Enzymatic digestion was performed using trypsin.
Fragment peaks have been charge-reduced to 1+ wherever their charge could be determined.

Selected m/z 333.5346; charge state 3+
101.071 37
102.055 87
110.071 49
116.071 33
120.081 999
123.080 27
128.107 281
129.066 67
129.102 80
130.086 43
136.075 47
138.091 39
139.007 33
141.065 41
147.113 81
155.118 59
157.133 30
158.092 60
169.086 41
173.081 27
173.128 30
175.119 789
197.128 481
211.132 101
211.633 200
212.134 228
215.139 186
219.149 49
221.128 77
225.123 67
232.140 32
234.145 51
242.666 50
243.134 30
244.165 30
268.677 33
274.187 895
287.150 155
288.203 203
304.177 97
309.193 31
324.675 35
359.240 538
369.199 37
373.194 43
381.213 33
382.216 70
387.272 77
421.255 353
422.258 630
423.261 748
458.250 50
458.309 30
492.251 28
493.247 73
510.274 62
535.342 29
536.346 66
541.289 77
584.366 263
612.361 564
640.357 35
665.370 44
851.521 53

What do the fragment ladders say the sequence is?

The precursor appears at m/z 333.5346 with charge 3+; its neutral mass is 997.582 Da.

The y series is read from the C-terminus and starts from water plus a proton (19.018):
y1 175.119: +156.101 = R
y2 288.203: +113.084 = L/I
y3 359.240: +71.037 = A
y4 458.309: +99.069 = V
y? 851.521: +393.212 = a gap, not read here
Whole peptide (MH+) minus the last y ion: 147.07 = F

From the N-terminus, the b series, with one proton (1.007) as its origin:
b2 304.177: +303.170 = a gap that may be F + R (this step gives no order)
b4 458.250: +154.073 = a gap that may be G + P (this step gives no order)
b5 541.289: +83.039 = T(-18.01)
b6 640.357: +99.068 = V
Delta mass, final b ion to full peptide (MH+ minus water): 340.22 = a gap, not read here

Across the two ladders, b 304.177 to the complement of y 851.521: 156.10 = R

These steps get as far as FR<gap 154.073>T(-h2o)VALR, leaving the gaps open. L = Leu or Ile.

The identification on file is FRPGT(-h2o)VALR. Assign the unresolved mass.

PG accounts for the 154.073 gap (calc. 154.074).
Its calculated mass is 997.582 Da, and the precursor gives 997.582.

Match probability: 90%
Assignments: 120.081 Imm-F, 158.092 y1-NH3, 175.119 y1, 287.150 b2-NH3, 288.203 y2, 304.177 b2, 359.240 y3, 458.250 b4, 458.309 y4, 541.289 b5, 612.361 a6, 640.357 b6, 851.521 y8